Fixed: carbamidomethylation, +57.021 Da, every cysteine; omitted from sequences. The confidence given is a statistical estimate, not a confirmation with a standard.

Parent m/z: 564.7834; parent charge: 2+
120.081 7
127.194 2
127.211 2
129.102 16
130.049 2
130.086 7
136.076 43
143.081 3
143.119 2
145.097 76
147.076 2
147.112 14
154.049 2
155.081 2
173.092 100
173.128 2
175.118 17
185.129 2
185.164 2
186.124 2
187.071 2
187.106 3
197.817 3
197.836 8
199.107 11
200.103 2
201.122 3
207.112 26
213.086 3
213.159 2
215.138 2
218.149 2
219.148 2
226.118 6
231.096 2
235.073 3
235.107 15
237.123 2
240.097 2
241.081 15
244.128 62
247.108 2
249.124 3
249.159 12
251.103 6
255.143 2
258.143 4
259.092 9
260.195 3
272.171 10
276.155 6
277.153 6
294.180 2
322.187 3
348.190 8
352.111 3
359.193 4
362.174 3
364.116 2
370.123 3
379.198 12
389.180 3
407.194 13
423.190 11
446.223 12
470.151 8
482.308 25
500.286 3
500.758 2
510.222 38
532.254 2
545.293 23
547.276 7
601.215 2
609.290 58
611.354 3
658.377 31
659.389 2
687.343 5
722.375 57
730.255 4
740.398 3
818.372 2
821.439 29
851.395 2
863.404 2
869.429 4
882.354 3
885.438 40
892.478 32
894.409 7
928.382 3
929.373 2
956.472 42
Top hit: TAAYIVSM(ox)EK, probability 99%
Modifications: oxidation on M8
Calculated mass: 1127.5533 Da
Share of listed intensity explained: 77%
Protein: Glutamate dehydrogenase (GLUD2, A0A2B4RI81)
Protein positions: 514-523
Species: Stylophora pistillata
Peak identities: {"y1-H2O+": 129.102, "y1-NH3+": 130.086, "immonium Y": 136.076, "int. AA": 143.081, "a2+": 145.097, "y1+": 147.112, "b2-H2O+": 155.081, "b2+": 173.092, "int. IV-CO": 185.164, "int. VS": 187.106, "int. AY-CO": 207.112, "int. IV": 213.159, "b3-H2O+": 226.118, "int. SM(ox)": 235.073, "int. AY": 235.107, "b3+": 244.128, "int. YI-CO": 249.159, "y2-H2O+": 258.143, "y2+": 276.155, "int. YI": 277.153, "int. AYI": 348.190, "y3-CH4SO+": 359.193, "int. SM(ox)E": 364.116, "a4+": 379.198, "b4-H2O+": 389.180, "b4+": 407.194, "y3+": 423.190, "y4-CH4SO+": 446.223, "y4+": 510.222, "y5-CH4SO+": 545.293, "y5+": 609.290, "y6-CH4SO+": 658.377, "y6+": 722.375, "y7-CH4SO+": 821.439, "y7+": 885.438, "y8-CH4SO+": 892.478, "y8+": 956.472}

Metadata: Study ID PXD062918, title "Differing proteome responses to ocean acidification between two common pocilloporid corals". Sample species: Stylophora pistillata. The study asks how two pocilloporid corals, Stylophora pistillata and Pocillopora damicornis, adjust their proteomes to ocean acidification. Colonies were kept for about two months in seawater at control (~480 ppm), moderate (~940 ppm) or high (~2800 ppm) pCO2, and whole-body tissue was analysed by label-free quantitative proteomics with three or more replicates per species and treatment. Recorded for this sample: material: whole body tissue; treatment: seawater pCO2 ~480 ppm (control); time: 62 days; medium: seawater at 28 C; method: Q Exactive HF, label-free. Protease used: trypsin. Ions fragmented via HCD.